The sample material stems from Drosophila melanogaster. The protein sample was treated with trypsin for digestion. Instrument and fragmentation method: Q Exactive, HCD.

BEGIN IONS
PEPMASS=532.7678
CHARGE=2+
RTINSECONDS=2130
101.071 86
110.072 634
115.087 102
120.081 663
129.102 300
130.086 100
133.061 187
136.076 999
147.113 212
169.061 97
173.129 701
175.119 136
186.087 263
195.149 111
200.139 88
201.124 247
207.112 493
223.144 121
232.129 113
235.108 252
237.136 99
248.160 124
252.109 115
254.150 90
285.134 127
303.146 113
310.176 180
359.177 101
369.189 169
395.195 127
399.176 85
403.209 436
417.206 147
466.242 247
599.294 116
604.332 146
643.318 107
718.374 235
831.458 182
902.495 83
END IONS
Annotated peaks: 129.102: y_1-H2O, 130.086: y_1-NH3, 147.113: y_1, 169.061: b_2-NH3, 186.087: b_2, 395.195: y_3
Candidates:
* ANLEEITM[+15.9949]K: 90%
Mods: oxidation on M8
Formula: C44H77N11O17S
Monoisotopic mass: 1063.5220 Da
Cleavages seen: 3 of 8
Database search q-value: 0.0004
Neutral mass: 1063.521 Da